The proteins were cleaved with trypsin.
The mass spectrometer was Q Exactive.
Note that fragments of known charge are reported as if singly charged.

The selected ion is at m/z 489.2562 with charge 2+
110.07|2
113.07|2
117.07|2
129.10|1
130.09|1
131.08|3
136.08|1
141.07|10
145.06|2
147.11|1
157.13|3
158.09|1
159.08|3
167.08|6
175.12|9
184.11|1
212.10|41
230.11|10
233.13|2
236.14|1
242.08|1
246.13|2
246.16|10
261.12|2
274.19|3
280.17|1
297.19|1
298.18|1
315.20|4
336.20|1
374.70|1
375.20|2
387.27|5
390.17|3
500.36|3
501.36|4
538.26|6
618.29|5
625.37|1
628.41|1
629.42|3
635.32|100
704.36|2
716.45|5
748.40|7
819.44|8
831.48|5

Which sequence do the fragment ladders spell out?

The 2+ precursor ion, m/z 489.2562, has neutral mass 976.498 Da.

The y series is read from the C-terminus and starts from water plus a proton (19.018):
y1 175.12: +156.10 = R
y2 246.16: +71.04 = A
y3 375.20: +129.04 = E
y4 538.26: +163.06 = Y
y5 635.32: +97.06 = P
y6 748.40: +113.08 = L/I
y7 819.44: +71.04 = A
Between the last y ion and the whole peptide (MH+): 158.07 = a mass that would fit A + S, or G + T

b series, read from the N-terminus, starting from a proton (1.007):
b2 159.08: +158.07 = a mass that would fit A + S, or G + T
b3 230.11: +71.03 = A

The steps fix {158.07}ALPYEAR, where a mass stands for residues that they leave open. Each L may be isoleucine.

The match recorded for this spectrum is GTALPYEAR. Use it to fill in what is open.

- GT: calculated 158.069, observed 158.07
Its calculated mass is 976.498 Da, and the precursor gives 976.498.

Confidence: 99%
Ion assignments: y5 (635.32), b3-H2O (212.10), b2-H2O (141.07), b3 (230.11), y2 (246.16), y1 (175.12), y7 (819.44), y6 (748.40), y4 (538.26), y5-NH3 (618.29), b2 (159.08), a2 (131.08), int PYE (390.17), y4-NH3²⁺ (261.12), y3 (375.20), Imm-Y (136.08), y1-NH3 (158.09), y6²⁺ (374.70)